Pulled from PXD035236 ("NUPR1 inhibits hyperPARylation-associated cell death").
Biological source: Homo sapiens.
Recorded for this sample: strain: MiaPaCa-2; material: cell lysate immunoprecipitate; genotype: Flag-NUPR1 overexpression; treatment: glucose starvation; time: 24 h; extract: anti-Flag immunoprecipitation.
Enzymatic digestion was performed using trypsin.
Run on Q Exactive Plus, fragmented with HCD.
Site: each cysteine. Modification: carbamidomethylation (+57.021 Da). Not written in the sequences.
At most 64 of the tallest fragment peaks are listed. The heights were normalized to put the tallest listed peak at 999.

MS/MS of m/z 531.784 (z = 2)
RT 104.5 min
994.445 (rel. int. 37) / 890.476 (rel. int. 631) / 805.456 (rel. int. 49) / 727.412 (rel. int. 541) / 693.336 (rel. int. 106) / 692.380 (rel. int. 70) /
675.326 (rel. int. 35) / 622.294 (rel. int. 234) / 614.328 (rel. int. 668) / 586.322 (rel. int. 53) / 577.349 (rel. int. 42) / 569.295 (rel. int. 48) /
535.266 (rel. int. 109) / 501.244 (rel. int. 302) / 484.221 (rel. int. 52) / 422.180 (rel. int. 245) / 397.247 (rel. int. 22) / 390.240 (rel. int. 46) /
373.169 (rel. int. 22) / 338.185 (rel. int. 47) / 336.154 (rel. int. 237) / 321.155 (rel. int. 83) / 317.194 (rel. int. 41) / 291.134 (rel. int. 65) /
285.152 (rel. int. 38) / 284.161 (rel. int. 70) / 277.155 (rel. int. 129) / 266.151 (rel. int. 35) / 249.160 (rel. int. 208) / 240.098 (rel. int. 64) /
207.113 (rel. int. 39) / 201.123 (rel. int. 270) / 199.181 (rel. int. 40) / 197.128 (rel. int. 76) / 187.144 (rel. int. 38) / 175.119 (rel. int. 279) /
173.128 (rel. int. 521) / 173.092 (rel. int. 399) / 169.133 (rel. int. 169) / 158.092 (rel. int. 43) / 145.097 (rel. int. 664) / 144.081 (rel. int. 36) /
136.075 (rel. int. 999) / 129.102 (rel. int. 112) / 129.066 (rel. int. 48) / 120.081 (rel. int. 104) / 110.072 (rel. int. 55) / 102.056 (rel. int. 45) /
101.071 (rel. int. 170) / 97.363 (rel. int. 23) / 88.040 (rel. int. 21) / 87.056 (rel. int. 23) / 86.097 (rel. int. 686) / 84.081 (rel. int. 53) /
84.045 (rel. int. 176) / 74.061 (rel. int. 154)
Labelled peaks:
74.061: a(1)+
86.097: Imm-L/I
136.075: Imm-Y
145.097: a(2)+
158.092: y(1)-NH3+
173.092: b(2)+
175.119: y(1)+
249.160: internal-YL-CO
277.155: internal-YL
321.155: y(2)-NH3+
336.154: b(3)+
338.185: y(2)+
390.240: internal-YLL
484.221: y(3)-NH3+
501.244: y(3)+
614.328: y(4)+
727.412: y(5)+
890.476: y(6)+
Ranking:
1. TAYLLYYR, 99%
PTMs: none
Chemical formula: C52H75N11O13
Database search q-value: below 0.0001
Observed mass: 1061.553 Da